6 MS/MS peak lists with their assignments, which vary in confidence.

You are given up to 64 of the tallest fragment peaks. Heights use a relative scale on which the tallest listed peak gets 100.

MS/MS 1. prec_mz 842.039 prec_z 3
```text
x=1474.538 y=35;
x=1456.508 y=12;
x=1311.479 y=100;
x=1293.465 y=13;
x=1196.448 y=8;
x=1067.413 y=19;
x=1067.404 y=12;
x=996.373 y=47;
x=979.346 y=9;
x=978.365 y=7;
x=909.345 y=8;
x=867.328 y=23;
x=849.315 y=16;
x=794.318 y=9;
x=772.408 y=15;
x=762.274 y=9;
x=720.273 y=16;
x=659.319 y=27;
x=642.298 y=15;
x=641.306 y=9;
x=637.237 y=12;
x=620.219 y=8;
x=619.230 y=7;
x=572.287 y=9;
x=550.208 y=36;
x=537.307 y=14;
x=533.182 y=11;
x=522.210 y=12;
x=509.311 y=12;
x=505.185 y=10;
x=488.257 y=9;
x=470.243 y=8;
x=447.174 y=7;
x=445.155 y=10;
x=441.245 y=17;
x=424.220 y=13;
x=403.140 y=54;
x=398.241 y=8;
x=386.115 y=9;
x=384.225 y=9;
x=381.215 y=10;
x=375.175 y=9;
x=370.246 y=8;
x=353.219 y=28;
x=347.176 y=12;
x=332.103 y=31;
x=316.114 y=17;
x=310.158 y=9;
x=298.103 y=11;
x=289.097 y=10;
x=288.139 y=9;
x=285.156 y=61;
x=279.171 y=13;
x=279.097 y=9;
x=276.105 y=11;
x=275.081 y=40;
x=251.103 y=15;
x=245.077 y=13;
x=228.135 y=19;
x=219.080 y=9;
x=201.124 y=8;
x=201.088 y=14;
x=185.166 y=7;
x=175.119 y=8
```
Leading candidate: NC[+57.0215]GAFSTEEAEDYLSMGVLNGLF - confident, 99%
Source protein: ATP citrate synthase (acl1, A0A8S8ZNB4)
Location: 599-621
Organism: Sordaria macrospora
Peak labels: 201.088 int EA; 201.124 int LS; 219.080 int SM; 228.135 int LN; 245.077 int ED; 251.103 int DY-CO; 275.081 b2+; 279.097 int DY; 279.171 y2+; 285.156 int LNG; 288.139 int MGV; 289.097 int C[+57.0215]GA; 298.103 int AED-H2O; 316.114 int AED; 332.103 b3+; 384.225 int GVLN; 386.115 b4-NH3+; 398.241 int LNGL; 403.140 b4+; 445.155 int EAED; 447.174 int STEE; 522.210 a5+; 533.182 b5-NH3+; 550.208 b5+; 619.230 b6-H2O+; 620.219 b6-NH3+; 637.237 b6+; 720.273 b7-H2O+; 849.315 b8-H2O+; 867.328 b8+; 978.365 b9-H2O+; 979.346 b9-NH3+; 996.373 b9+; 1067.413 b10+; 1196.448 b11+; 1293.465 b12-H2O+; 1311.479 b12+; 1474.538 b13+

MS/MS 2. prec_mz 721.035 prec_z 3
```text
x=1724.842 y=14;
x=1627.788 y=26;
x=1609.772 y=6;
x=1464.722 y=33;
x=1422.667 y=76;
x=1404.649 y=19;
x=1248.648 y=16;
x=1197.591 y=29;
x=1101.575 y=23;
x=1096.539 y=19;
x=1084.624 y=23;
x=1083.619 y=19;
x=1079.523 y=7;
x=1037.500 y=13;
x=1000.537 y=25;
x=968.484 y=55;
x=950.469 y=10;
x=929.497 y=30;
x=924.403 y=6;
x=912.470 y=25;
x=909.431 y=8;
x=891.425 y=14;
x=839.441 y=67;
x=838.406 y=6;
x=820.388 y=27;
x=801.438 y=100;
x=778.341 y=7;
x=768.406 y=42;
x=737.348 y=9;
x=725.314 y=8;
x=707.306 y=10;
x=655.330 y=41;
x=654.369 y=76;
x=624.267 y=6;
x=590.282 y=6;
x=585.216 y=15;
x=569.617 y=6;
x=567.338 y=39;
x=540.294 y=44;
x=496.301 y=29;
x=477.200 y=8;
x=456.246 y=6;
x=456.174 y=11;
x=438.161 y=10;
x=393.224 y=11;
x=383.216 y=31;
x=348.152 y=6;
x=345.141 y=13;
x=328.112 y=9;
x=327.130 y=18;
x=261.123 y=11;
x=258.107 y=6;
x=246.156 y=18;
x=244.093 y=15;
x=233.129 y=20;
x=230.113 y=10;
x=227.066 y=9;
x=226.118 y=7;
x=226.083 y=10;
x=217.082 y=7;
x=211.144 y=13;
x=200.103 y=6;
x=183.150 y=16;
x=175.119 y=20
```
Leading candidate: no peptide assigned

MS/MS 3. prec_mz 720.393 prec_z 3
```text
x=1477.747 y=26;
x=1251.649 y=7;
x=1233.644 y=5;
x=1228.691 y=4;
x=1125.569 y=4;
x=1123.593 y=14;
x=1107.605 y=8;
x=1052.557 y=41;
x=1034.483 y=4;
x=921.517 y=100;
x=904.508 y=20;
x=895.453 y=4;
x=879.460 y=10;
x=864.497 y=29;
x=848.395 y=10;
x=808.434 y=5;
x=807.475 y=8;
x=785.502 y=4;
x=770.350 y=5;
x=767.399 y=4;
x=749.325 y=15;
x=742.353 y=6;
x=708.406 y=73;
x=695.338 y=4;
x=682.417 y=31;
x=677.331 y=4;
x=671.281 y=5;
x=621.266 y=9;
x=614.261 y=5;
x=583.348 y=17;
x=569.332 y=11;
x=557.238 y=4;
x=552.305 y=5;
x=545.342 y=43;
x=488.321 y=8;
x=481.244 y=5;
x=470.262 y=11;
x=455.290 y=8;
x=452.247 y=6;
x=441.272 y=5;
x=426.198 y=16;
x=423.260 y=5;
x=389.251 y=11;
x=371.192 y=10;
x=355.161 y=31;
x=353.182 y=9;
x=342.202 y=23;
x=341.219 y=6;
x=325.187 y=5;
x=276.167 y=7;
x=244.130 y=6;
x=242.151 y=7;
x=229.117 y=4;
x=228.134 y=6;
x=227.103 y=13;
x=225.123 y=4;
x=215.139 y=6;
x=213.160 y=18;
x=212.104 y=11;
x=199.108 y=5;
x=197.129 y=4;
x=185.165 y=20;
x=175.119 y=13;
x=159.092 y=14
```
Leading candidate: LVEIQVPEQAMGGVYGVLTR - confident, 99%
Source protein: Elongation factor 2 (SMACR_00852, A0A8S9A7J5)
Location: 731-750
Organism: Sordaria macrospora
Peak labels: 175.119 y1+; 185.165 a2+; 197.129 int VP; 199.108 int PE-CO; 213.160 b2+; 215.139 int LT; 227.103 int PE; 228.134 int QV; 229.117 int VE; 242.151 int IQ; 276.167 y2+; 325.187 int QVP; 341.219 int IQV; 342.202 b3+; 353.182 int EIQ-H2O; 355.161 int PEQ; 371.192 int EIQ; 389.251 y3+; 426.198 int PEQA; 455.290 b4+; 470.262 int VEIQ; 488.321 y4+; 545.342 y5+; 557.238 int PEQAM; 583.348 b5+; 614.261 int PEQAMG; 682.417 b6+; 708.406 y6+; 807.475 y7+; 864.497 y8+; 921.517 y9+; 1052.557 y10+; 1107.605 b10+; 1123.593 y11+; 1233.644 y12-H2O+; 1251.649 y12+; 1477.747 y14+

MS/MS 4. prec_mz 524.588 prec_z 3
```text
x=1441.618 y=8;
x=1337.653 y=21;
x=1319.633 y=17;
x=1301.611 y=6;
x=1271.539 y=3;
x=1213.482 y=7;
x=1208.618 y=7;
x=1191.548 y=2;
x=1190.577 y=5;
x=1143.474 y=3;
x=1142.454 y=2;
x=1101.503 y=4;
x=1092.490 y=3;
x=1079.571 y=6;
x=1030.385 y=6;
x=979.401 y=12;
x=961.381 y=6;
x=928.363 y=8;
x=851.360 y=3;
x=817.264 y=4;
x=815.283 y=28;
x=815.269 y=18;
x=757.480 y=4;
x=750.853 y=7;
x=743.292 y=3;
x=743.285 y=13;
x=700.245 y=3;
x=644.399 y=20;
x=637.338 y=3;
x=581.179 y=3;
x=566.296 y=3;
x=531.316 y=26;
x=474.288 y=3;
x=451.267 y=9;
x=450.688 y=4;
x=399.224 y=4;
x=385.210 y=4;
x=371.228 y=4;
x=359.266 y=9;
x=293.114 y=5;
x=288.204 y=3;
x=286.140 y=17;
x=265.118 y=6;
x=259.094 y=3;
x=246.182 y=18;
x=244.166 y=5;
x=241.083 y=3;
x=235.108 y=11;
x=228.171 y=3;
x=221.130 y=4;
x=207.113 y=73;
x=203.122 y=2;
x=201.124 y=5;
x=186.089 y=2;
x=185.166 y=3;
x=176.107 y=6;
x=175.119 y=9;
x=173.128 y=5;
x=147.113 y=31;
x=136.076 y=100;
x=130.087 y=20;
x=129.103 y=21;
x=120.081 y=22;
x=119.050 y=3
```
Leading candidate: AYEEANDLLGDIVK with a sodium ion in place of a proton (+21.982 Da); the site is not settled - fairly confident, 90%
Source protein: Pyruvate carboxylase (SMACR_05967, A0A8S8ZUM7)
Location: 863-876
Organism: Sordaria macrospora
Peak labels: 129.103 y1-H2O+; 130.087 y1-NH3+; 136.076 imm. Y; 147.113 y1+; 186.089 int AN; 207.113 a2+; 228.171 y2-H2O+; 235.108 b2+; 241.083 int EE-H2O; 246.182 y2+; 259.094 int EE; 265.118 int YE-CO; 286.140 int LGD; 293.114 int YE; 359.266 y3+; 385.210 int GDIV; 399.224 int LLGD; 474.288 y4+; 531.316 y5+; 644.399 y6+; 750.853 y13++; 757.480 y7+; 815.283 b7+; 928.363 b8+; 1079.571 y10+; 1208.618 y11+; 1213.482 b11+; 1319.633 y12-H2O+; 1337.653 y12+

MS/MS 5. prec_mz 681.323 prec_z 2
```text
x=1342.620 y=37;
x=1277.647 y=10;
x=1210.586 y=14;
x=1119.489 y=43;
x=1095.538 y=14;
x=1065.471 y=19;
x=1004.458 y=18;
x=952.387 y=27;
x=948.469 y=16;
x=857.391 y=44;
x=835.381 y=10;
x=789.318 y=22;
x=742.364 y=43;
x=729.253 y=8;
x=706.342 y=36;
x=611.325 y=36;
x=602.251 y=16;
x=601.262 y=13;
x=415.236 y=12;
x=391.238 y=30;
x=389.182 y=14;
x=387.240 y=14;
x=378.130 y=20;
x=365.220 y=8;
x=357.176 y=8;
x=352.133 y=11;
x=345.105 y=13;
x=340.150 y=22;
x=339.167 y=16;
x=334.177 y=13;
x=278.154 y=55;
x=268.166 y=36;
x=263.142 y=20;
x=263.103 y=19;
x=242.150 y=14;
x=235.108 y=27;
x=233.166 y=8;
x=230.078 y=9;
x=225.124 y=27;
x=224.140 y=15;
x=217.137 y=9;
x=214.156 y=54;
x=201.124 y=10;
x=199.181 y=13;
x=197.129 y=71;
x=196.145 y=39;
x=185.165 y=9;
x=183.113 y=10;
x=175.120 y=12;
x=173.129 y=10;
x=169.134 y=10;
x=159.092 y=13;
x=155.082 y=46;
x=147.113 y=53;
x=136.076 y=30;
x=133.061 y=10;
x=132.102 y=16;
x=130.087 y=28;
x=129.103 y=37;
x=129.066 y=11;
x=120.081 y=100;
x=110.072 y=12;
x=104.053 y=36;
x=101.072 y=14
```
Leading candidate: QLDFDMGYLMK picked at isotope +1 - confident, 99%
Source protein: Cupin type-2 domain-containing protein (SMACR_00526, A0A8S9A5J4)
Location: 171-181
Organism: Sordaria macrospora
Peak labels: 101.072 a1+; 104.053 imm. M; 120.081 imm. F; 129.103 y1-H2O+; 130.087 y1-NH3+; 136.076 imm. Y; 147.113 y1+; 214.156 a2+; 224.140 b2-H2O+; 225.124 b2-NH3+; 235.108 int DF-CO; 242.150 b2+; 263.103 int DF; 278.154 y2+; 334.177 int GYL; 339.167 b3-H2O+; 340.150 b3-NH3+; 352.133 int MGY; 357.176 b3+; 378.130 int DFD; 391.238 y3+; 601.262 b5-H2O+; 602.251 b5-NH3+; 611.325 y5+; 742.364 y6+; 789.318 b7-H2O+; 857.391 y7+; 952.387 b8-H2O+; 1004.458 y8+; 1065.471 b9-H2O+; 1119.489 y9+

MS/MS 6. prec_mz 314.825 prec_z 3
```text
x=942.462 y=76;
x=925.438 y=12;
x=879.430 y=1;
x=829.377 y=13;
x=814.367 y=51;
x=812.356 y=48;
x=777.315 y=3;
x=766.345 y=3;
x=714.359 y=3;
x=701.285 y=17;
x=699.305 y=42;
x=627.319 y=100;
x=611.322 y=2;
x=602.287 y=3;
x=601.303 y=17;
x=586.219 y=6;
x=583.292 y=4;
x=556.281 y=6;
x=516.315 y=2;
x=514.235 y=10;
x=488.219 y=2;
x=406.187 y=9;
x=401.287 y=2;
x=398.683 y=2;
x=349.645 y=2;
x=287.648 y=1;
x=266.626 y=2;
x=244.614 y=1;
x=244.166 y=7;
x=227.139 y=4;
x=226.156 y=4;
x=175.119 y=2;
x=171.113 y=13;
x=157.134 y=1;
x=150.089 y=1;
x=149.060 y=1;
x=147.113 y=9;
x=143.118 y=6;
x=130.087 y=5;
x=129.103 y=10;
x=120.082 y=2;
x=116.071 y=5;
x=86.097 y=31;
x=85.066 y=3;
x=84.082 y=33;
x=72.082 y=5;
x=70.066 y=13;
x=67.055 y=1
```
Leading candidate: LLYGVDPK plus a calcium ion in place of two protons (+37.947 Da), site not determined - doubtful, 25%
Peak labels: 70.066 imm. P; 72.082 imm. V; 84.082 imm. K-NH3; 86.097 imm. L/I; 129.103 y1-H2O+; 130.087 y1-NH3+; 147.113 y1+; 226.156 y2-H2O+; 227.139 y2-NH3+; 244.166 y2+; 349.645 y6-H2O++; 406.187 y7-H2O++; 699.305 b6+; 812.356 y7-NH3+; 829.377 y7+; 942.462 precursor+

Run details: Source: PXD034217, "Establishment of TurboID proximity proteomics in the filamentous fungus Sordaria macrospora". Species sampled: Sordaria macrospora. Proteins were digested with trypsin. MS used: Q Exactive HF. Multiply charged fragments may be listed at their singly charged m/z, since the data were charge-deconvoluted.